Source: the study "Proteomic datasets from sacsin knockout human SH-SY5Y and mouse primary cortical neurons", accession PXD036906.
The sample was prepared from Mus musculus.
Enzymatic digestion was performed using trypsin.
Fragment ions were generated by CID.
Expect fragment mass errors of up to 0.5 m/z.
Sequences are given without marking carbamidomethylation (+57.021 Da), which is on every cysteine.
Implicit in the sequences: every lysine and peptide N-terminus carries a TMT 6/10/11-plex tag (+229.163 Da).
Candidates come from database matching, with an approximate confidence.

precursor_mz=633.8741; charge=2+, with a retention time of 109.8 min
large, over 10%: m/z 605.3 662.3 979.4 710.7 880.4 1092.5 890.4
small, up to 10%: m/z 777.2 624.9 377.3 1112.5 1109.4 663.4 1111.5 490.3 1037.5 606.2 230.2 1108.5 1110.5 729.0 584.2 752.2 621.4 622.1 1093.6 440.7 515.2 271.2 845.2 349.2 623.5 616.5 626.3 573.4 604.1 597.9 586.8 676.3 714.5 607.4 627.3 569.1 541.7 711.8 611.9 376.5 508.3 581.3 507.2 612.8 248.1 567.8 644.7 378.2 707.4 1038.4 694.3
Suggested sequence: FLDFQVLR
Est. probability: 0.99
Formula: C58[13C]4H96N13[15N]O14; Calculated mass: 1265.7335 Da; Precursor error: +0.1 ppm; Share of listed intensity explained: 72%; Bond coverage: 7 of 7; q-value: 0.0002; Species: Mus musculus; Order taken from the database: none
Identified fragments:
- y5+, 662.3
- y6+ +D, 777.2
- y7+ +L, 890.4
- b1+ +F, 377.3
- b2+ +L, 490.3
- b3+ +D, 605.3
- b4+ +F, 752.2
- b5+ +Q, 880.4
- b6+ +V, 979.4
- b7+ +L, 1092.5
- prec-H2O++, 624.9
- b1+ 13C, 378.2
- b3+ 13C, 606.2
- y5+ 13C, 663.4
- b7+ 13C, 1093.6